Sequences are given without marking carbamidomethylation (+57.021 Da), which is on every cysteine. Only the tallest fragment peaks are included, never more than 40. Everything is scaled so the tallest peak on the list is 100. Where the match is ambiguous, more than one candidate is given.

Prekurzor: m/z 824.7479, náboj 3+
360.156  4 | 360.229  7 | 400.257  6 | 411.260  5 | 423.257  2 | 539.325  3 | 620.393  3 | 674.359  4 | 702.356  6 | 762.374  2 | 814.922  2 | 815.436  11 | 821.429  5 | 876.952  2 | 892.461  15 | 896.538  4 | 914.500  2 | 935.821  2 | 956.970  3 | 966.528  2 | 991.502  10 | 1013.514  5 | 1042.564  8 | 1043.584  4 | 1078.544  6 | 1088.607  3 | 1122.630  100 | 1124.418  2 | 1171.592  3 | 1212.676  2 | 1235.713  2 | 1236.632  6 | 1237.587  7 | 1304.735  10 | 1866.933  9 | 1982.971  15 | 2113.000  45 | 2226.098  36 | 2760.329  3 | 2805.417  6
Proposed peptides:
1. VFIMDNCEDLIPEYLGFIKGV [probable, 90%]
Modified residues: only the fixed ones
Monoisotopic mass: 2471.2117 Da
Share of listed intensity explained: 59%
Order not fixed by the main ion series: V1-F2, C7-D9, P12-E13, Y14-V21
Peak annotations:
360.156  4 [n/a] | 360.229  7 [b3] | 400.257  6 [n/a] | 411.260  5 [n/a] | 423.257  2 [n/a] | 539.325  3 [n/a] | 620.393  3 [n/a] | 674.359  4 [n/a] | 702.356  6 [n/a] | 762.374  2 [n/a] | 814.922  2 [n/a] | 815.436  11 [n/a] | 821.429  5 [n/a] | 876.952  2 [y15++] | 892.461  15 [n/a] | 896.538  4 [y8] | 914.500  2 [n/a] | 935.821  2 [n/a] | 956.970  3 [n/a] | 966.528  2 [n/a] | 991.502  10 [y17++] | 1013.514  5 [n/a] | 1042.564  8 [n/a] | 1043.584  4 [n/a] | 1078.544  6 [n/a] | 1088.607  3 [n/a] | 1122.630  100 [y10] | 1124.418  2 [b9] | 1171.592  3 [n/a] | 1212.676  2 [n/a] | 1235.713  2 [y11] | 1236.632  6 [n/a] | 1237.587  7 [n/a] | 1304.735  10 [n/a] | 1866.933  9 [y16] | 1982.971  15 [n/a] | 2113.000  45 [y18] | 2226.098  36 [y19] | 2760.329  3 [n/a] | 2805.417  6 [n/a]

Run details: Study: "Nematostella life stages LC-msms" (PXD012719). The sample analysed here came from Nematostella vectensis. The proteins had been digested by trypsin. The spectra were recorded on Q Exactive. Note that fragments of known charge are reported as if singly charged.